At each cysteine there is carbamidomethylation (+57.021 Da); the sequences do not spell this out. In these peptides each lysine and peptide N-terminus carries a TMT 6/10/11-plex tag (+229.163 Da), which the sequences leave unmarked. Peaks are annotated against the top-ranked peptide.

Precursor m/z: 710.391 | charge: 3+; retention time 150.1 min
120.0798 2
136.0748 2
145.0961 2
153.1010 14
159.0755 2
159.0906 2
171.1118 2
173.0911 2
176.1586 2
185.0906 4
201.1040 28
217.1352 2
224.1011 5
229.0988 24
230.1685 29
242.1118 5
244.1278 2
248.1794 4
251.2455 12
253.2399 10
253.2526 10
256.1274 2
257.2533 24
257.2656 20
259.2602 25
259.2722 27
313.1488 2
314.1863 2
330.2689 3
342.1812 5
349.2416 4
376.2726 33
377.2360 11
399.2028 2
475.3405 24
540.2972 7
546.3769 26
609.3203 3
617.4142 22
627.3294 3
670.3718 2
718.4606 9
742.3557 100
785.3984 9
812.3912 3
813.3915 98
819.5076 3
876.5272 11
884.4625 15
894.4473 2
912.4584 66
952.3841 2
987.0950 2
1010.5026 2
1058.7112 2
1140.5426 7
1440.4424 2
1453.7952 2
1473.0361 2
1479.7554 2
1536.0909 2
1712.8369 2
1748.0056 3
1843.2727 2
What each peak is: {"y1": 376.2726, "y2": 475.3405, "y3": 546.3769, "y4": 617.4142, "y5": 718.4606, "y6": 819.5076, "y7": 876.5272, "b1": 377.2360, "b2": 540.2972, "b3": 627.3294, "b4": 742.3557, "b5": 813.3915, "b6": 912.4584, "b8": 1140.5426, "b3-18": 609.3203, "b6-18": 894.4473, "a1": 349.2416, "a5": 785.3984, "a6": 884.4625, "TA-28 internal": 145.0961, "GT internal": 159.0755, "AV internal": 171.1118, "TA internal": 173.0911, "PM-28 internal": 201.1040, "PM internal": 229.0988, "TAA internal": 244.1278, "PMI internal": 342.1812, "AVPM internal": 399.2028, "imm. F": 120.0798, "imm. Y": 136.0748, "intact tag": 230.1685}
Assignment: FYSDAVPMIGTTAAVK
Reliability: 99%
Not ruled out: none
PTMs: only the fixed ones
Chemical formula: C92[13C]8H159N19[15N]2O27S
Backbone bonds with an ion: 14 of 15
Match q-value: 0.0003
Taxon: Mytilus galloprovincialis
Precursor neutral mass: 2128.151 Da

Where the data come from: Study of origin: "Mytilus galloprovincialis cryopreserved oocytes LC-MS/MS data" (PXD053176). Organism(s): Mytilus galloprovincialis. Recorded for this sample: material: oocytes; multiplexed conditions: seawater control, DMSO 1.5 M, ethylene glycol 1.5 M, each cryoprotectant with flash freezing or monitored slow freezing; fraction: 7. Proteolysis was carried out with trypsin. Data acquired on LTQ Orbitrap Elite.